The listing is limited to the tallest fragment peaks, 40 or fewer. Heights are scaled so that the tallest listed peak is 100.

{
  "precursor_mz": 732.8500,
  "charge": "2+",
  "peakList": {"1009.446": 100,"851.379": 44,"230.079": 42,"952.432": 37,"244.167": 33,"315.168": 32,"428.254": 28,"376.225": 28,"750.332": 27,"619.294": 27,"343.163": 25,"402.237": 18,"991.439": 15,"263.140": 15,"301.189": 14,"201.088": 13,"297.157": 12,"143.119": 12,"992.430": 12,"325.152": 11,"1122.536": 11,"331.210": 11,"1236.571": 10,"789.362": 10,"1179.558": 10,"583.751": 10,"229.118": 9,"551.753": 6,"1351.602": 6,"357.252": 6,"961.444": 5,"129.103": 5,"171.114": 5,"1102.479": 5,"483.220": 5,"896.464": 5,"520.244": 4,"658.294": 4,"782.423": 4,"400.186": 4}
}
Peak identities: 244.167: y2+; 301.189: y3+; 402.237: y4+; 619.294: y6+; 750.332: y7+; 851.379: y8+; 952.432: y9+; 1009.446: y10+; 1122.536: y11+; 1179.558: y12+; 1236.571: y13+; 1351.602: y14+; 229.118: b2+; 343.163: b4+; 129.103: y1-H2O+; 991.439: y10-H2O+; 992.430: y10-NH3+; 325.152: b4-H2O+; 315.168: a4+; 143.119: int. GL-CO; 171.114: int. GL; 230.079: int. N(+0.98)GG
Interpretation: LN(+0.98)GGLGTTMGC(+57.02)TGPK
Confidence: 0.99
Elemental formula: C59H101N17O22S2
Calculated monoisotopic mass: 1463.6749 Da
Precursor error: +7.2 ppm
Order not fixed by the main ion series: G10-C11, P14-K15

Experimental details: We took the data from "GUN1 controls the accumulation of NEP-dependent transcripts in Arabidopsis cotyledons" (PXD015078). The sample was sourced from Arabidopsis thaliana. Sample conditions: strain: Col-0; genotype: wild type; material: seedlings (cotyledons); treatment: lincomycin; time: 6 days after sowing; extract: soluble protein fraction. Digestion protease: trypsin. Mass spectrometer: Q Exactive.